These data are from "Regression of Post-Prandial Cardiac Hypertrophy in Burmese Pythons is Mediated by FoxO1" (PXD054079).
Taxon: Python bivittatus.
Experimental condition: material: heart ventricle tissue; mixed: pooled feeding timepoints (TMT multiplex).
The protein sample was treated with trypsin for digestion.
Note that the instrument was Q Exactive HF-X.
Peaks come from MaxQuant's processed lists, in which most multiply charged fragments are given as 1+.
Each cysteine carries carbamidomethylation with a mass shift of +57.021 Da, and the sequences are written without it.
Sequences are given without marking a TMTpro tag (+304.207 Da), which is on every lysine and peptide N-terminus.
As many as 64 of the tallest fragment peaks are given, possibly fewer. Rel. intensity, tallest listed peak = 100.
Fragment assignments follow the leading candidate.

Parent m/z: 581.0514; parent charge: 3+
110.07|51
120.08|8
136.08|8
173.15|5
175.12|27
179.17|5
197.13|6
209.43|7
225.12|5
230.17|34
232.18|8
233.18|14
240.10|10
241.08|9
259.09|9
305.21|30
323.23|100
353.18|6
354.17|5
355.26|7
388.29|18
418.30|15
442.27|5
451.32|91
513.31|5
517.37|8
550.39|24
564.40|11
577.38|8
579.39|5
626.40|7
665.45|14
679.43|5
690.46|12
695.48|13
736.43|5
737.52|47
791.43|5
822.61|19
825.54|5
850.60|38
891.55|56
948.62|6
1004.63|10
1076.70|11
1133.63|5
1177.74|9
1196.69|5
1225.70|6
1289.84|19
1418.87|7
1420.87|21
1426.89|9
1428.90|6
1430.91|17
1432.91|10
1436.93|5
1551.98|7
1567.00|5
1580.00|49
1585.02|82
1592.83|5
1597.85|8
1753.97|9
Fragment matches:
- y1 +K, 451.32
- y2 +I, 564.40
- y3 +T, 665.45
- y5 +PE, 891.55
- y6 +I, 1004.63
- b1 +K, 737.52
- b2 +I, 850.60
- b4 +PE, 1076.70
- b5 +T, 1177.74
- a2, 822.61
- intact tag, 305.21
Peptide matches:
* KIPETIK	good, 95%
PTMs: only the fixed ones
Formula: C62[13C]21H144N12[15N]6O20
Theoretical neutral mass: 1740.1331 Da
Bonds covered: 5 of 6
Species: Python bivittatus
Neutral mass: 1740.132 Da
Residues the ladder does not order: P3-E4